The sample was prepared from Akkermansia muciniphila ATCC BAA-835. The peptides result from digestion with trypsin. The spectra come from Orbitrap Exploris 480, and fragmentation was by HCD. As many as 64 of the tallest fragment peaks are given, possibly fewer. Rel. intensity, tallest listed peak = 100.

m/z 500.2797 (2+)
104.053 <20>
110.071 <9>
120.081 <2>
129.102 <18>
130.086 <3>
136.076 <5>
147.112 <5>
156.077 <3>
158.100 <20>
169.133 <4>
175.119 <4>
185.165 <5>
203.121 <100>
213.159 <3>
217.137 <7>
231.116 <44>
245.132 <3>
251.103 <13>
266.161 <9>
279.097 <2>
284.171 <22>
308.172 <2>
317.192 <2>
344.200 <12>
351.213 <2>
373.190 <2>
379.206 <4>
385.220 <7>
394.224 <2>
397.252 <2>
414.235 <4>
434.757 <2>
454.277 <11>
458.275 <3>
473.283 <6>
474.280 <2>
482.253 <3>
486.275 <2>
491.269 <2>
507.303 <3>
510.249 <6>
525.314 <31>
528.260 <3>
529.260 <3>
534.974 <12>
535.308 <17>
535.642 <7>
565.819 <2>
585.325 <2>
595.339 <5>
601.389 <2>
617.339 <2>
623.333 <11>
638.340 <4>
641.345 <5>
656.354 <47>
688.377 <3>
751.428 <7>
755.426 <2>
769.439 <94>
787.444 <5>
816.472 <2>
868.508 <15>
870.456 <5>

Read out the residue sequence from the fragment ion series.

With m/z 500.2797 and charge 2+, the precursor has a neutral mass of 998.545 Da.

y series, read from the C-terminus, starting from water plus a proton (19.018):
y1 147.112: +128.094 = K
y2 284.171: +137.059 = H
y3 397.252: +113.081 = L/I
y4 454.277: +57.025 = G
y5 525.314: +71.037 = A
y6 656.354: +131.040 = M
y7 769.439: +113.085 = L/I
y8 868.508: +99.069 = V
Subtract the last y ion from the whole peptide (MH+): 131.04 = M

Start at 1.007 (a proton) and follow the b series from the N-terminus:
b2 231.116: +230.109 = a gap consistent with E + T, or M + V
b3 344.200: +113.084 = L/I

matched_peptide = MVLMAGLHK; calculated_mass = 998.541 Da. The ladders do not distinguish L from I.

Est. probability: 99%
Ion assignments: 203.121 a2, 769.439 y7, 656.354 y6, 231.116 b2, 525.314 y5, 284.171 y2, 104.053 imm. M, 129.102 y1-H2O, 868.508 y8, 344.200 b3, 454.277 y4, 110.071 imm. H, 266.161 y2-H2O, 217.137 internal LM-CO, 385.220 y7++, 147.112 y1, 185.165 internal VL-CO, 379.206 internal AGLH, 213.159 internal VL, 245.132 internal LM, 130.086 y1-NH3, 434.757 y8++, 491.269 parent-H2O++, 373.190 internal LMAG, 397.252 y3, 308.172 internal GLH